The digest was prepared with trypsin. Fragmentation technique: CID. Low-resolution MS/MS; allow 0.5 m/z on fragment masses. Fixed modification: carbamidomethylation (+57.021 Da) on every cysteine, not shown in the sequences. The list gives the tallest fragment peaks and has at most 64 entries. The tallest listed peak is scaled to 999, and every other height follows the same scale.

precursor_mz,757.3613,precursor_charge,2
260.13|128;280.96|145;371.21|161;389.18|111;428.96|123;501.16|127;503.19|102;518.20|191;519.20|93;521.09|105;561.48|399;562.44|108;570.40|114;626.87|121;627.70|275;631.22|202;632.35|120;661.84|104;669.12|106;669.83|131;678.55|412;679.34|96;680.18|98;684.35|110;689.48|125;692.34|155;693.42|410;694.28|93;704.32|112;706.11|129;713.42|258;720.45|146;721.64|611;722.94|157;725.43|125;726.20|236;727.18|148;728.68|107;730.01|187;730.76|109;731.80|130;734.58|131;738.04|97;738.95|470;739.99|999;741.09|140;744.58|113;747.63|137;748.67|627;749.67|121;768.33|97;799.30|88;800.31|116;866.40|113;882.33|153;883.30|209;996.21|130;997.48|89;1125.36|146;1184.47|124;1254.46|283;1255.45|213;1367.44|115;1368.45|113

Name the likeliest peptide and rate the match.
ASTDQENHIEEIK
Confidence in the match: 0.99

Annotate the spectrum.
260.13 is y2 | 389.18 is y3 | 501.16 is y4-NH3 | 503.19 is b5 | 518.20 is y4 | 570.40 is y9^2 | 627.70 is y10^2 or b11^2 | 631.22 is y5 | 678.55 is y11^2 | 684.35 is b12^2 | 721.64 is y12^2 | 748.67 is precursor-H2O^2 | 768.33 is y6 | 882.33 is y7 | 883.30 is b8 | 996.21 is b9 | 1125.36 is b10 | 1254.46 is y10 or b11 | 1367.44 is b12 | 1368.45 is b12 iso1

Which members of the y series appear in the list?
y2, y3, y4, y5, y6, y7, y9, y11 and y12.

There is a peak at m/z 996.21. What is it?
m/z 996.21: b9, the first 9 residues (ASTDQENHI), charge 1+.

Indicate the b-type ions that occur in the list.
b5, b8, b9, b10 and b12.

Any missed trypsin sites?
No.